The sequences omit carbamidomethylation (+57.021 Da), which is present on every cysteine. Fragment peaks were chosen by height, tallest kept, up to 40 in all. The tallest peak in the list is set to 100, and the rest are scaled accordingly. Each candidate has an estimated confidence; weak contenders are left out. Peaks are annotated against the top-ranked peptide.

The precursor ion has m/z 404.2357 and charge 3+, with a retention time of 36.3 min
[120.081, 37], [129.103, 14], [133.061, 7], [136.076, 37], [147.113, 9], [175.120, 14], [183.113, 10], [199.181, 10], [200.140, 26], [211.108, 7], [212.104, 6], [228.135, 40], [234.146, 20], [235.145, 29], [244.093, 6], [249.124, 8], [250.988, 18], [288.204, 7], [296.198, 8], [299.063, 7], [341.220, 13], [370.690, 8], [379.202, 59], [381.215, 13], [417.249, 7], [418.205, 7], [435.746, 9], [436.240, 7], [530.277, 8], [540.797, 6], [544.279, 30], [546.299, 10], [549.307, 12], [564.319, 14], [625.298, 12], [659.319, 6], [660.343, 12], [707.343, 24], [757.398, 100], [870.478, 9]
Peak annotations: 175.120 is y1 +R; 418.205 is y3 +QD; 546.299 is y4 +K; 660.343 is y5 +N; 757.398 is y6 +P; 379.202 is y6++; 870.478 is y7 +I; 435.746 is y7++; 549.307 is y9++ +NL; 228.135 is b2 +IN; 341.220 is b3 +L; 370.690 is y6-NH3++; 540.797 is y9-NH3++; 211.108 is b2-NH3; 200.140 is a2; 212.104 is int PN; 244.093 is int QD
Best candidate: INLIPNKQDR
Certainty: very strong
Chemical formula: C52H91N17O16; Theoretical neutral mass: 1209.6830 Da; From protein: Heat shock protein HSP 90-alpha (HSP90AA1, P07900); Protein positions: 78-87; Species: Homo sapiens; Residues whose order the peaks leave open: Q8-D9

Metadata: This sample is of Homo sapiens origin. The experiment used HCD for fragmentation.